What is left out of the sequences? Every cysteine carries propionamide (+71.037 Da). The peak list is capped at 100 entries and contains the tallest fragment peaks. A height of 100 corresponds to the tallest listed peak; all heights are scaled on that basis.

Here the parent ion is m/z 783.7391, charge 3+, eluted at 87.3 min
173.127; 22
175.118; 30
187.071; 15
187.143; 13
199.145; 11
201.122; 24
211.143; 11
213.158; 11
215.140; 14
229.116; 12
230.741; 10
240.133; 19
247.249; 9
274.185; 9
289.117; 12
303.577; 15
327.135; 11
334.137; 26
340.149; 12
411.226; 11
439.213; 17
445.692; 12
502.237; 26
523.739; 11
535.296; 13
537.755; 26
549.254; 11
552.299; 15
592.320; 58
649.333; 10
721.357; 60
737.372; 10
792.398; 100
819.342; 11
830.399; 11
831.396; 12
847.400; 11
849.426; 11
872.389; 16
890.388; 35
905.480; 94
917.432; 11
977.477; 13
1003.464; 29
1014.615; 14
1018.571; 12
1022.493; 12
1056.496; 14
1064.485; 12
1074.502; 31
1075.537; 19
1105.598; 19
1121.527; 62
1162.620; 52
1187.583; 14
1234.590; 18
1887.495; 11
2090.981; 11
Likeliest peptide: LDW(+31.99)ATAEALALGSLLAEGFNVR
Confidence in the match: favoured
Peak annotations:
  792.398 y7
  905.480 y8
  721.357 y6
  592.320 y5
  1162.620 y11
  890.388 b8
  1074.502 b10
  175.118 y1
  1003.464 b9
  334.137 int(EGF)
  201.122 a2
  1105.598 y10
  872.389 b8-H2O
  187.071 int(EG)
  1056.496 b10-H2O
  1187.583 b11
  535.296 y4
  1018.571 y9
  229.116 b2
  819.342 b7
  274.185 y2

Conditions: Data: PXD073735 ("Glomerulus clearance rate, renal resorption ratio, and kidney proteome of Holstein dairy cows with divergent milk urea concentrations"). The specimen is from Bos taurus. Digestion: trypsin. Run on Q Exactive HF.